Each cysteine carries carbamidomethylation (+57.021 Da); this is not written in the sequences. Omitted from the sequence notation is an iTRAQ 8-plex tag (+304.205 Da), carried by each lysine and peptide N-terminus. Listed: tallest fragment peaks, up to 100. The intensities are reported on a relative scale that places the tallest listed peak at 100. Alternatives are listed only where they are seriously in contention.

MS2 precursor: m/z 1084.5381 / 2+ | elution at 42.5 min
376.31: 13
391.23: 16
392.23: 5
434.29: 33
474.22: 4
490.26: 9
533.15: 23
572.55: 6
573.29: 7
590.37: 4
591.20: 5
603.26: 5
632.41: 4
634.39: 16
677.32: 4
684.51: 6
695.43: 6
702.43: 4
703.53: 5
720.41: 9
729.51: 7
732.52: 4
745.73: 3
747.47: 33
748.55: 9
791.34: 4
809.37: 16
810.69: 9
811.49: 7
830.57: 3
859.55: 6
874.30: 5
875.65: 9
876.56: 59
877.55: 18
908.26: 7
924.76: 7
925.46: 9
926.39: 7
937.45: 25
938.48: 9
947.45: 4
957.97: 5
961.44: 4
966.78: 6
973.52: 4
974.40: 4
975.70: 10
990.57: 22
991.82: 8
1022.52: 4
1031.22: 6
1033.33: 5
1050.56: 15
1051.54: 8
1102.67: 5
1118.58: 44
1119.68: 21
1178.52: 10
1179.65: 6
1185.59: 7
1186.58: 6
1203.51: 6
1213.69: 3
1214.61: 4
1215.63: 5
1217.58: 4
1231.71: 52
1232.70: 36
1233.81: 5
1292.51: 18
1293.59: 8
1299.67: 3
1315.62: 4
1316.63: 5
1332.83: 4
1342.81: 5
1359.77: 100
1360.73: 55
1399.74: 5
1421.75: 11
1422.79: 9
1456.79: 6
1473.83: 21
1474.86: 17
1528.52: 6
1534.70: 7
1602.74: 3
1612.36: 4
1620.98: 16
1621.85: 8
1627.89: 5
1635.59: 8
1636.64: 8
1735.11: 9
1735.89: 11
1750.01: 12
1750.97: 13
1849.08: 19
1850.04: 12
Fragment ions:
695.43 y6
809.37 y7 +N
937.45 y8 +Q
1050.56 y9 +L
1178.52 y10 +Q
1292.51 y11 +N
1421.75 y12 +E
1534.70 y13 +L
434.29 b1 +E
634.39 b3 +VT
747.47 b4 +L
876.56 b5 +E
990.57 b6 +N
1118.58 b7 +Q
1231.71 b8 +L
1359.77 b9 +Q
1473.83 b10 +N
1620.98 b11 +M[Oxidation]
1750.01 b12 +E
1849.08 b13 +V
677.32 y6-H2O
791.34 y7-H2O
729.51 b4-H2O
973.52 b6-NH3
1213.69 b8-H2O
1214.61 b8-NH3
1342.81 b9-NH3
1456.79 b10-NH3
748.55 b4 iso1
877.55 b5 iso1
938.48 y8 iso1
1051.54 y9 iso1
1119.68 b7 iso1
1179.65 y10 iso1
1232.70 b8 iso1
1293.59 y11 iso1
1360.73 b9 iso1
1422.79 y12 iso1
1474.86 b10 iso1
1621.85 b11 iso1
1750.97 b12 iso1
1850.04 b13 iso1
Leading candidate: EVTLENQLQNM[Oxidation]EVTEA (99%)
Mods: oxidation on M11
Molecular formula: C83[13C]7H150N23[15N]O35S
Calculated mass: 2167.0621 Da
Mass error: -0.2 ppm
Intensity explained: 68%
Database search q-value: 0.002
Precursor neutral mass: 2167.062 Da

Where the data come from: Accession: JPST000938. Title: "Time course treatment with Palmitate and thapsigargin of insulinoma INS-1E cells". The sample was taken from Rattus rattus. The enzyme used for digestion was trypsin. Instrument and fragmentation method: LTQ Orbitrap Velos, CID. The fragment scans are low resolution (about ±0.5 m/z).